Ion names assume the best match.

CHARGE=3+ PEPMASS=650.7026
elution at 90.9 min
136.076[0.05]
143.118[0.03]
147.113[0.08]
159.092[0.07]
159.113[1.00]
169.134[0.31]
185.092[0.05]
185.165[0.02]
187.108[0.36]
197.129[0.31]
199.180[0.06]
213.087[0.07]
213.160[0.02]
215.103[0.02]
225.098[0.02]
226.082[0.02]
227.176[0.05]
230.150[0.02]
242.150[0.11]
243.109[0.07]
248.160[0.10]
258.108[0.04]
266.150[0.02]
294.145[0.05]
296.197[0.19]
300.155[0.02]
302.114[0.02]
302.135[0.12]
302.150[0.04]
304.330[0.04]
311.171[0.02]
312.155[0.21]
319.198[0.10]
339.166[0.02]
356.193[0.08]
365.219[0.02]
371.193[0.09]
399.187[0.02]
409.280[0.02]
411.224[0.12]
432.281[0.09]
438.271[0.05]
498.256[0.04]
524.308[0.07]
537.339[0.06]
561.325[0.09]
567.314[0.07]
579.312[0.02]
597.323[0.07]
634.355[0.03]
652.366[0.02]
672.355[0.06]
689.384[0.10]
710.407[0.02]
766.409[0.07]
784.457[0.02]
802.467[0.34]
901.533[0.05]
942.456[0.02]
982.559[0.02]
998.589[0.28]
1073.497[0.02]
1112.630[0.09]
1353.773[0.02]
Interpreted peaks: 147.113 y1; 159.113 a2; 169.134 int(PV-CO); 185.092 int(DP-CO); 185.165 int(VL-CO); 187.108 b2; 197.129 int(PV); 213.087 int(DP); 213.160 int(VL); 215.103 int(VD); 230.150 y2-H2O; 242.150 int(LQ); 243.109 int(QN); 248.160 y2; 258.108 int(QE); 296.197 int(PVV); 302.135 b3; 311.171 int(NPV); 312.155 int(VDP); 319.198 y3; 356.193 int(LQN); 371.193 a4; 399.187 b4; 409.280 int(PVVL); 411.224 int(VDPV); 432.281 y4; 438.271 int(PVLQ); 498.256 b5; 537.339 int(PVVLQ); 561.325 y5; 567.314 int(PVLQE); 579.312 b6-H2O; 597.323 b6; 672.355 y6-NH3; 689.384 y6; 710.407 b7; 784.457 y7-H2O; 802.467 y7; 901.533 y8; 998.589 y9; 1112.630 y10; 1353.773 y12
Sequences that fit:
1. SVDPVVLQNPVLQEIATK (0.99)
Modified residues: none | Monoisotopic mass: 1949.0833 Da | Error: +1.3 ppm | Matched intensity: 87% | Bonds covered: 16 of 17 | Precursor neutral mass: 1949.086 Da | Order not fixed by the main ion series: S1-V2

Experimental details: Digestion of the proteins employed trypsin. Instrument of acquisition: Q Exactive.